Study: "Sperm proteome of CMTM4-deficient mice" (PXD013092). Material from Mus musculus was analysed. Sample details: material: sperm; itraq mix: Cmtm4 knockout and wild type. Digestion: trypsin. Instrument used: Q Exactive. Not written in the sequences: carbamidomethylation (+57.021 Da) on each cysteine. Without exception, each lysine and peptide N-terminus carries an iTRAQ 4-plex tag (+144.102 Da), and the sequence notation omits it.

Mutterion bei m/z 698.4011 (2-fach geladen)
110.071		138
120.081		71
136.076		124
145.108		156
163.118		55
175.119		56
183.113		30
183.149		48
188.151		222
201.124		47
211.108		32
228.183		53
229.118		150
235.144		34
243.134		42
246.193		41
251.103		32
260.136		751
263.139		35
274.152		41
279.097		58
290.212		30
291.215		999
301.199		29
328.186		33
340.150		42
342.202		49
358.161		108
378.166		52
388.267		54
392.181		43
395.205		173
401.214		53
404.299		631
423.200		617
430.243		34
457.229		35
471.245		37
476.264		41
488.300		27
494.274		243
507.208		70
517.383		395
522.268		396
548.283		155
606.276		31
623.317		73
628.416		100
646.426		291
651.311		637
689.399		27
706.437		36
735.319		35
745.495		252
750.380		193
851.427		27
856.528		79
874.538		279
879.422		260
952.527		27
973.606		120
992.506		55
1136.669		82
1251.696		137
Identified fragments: y1 +K = 291.215, y2 +L = 404.299, y3 +L = 517.383, y4 +E = 646.426, y5 +V = 745.495, y6 +E = 874.538, y7 +V = 973.606, y8 +Y = 1136.669, b1 +D = 260.136, b2 +Y = 423.200, b3 +V = 522.268, b4 +E = 651.311, b5 +V = 750.380, b6 +E = 879.422, b7 +L = 992.506, y4-H2O = 628.416, y6-H2O = 856.528, a2 = 395.205, a3 = 494.274, a4 = 623.317, a6 = 851.427, precursor-H2O(2+) = 689.399, internal VE-CO = 201.124, internal VE-H2O = 211.108, internal VE = 229.118, internal YV-CO = 235.144, internal EL = 243.134, internal YV = 263.139, internal VEV = 328.186, internal EVE-H2O = 340.150, internal VEL = 342.202, internal EVE = 358.161, internal YVE = 392.181, internal VEVE = 457.229, internal EVEL = 471.245, Y immonium = 136.076, cleaved tag = 145.108
Leading candidate: DYVEVELLK
Est. probability: 0.99
PTMs: only the fixed ones
Mass error: -1.7 ppm
Backbone bonds with an ion: 8 of 8
Protein: Tektin-4 (Tekt4, Q149S1)
Location: 170-178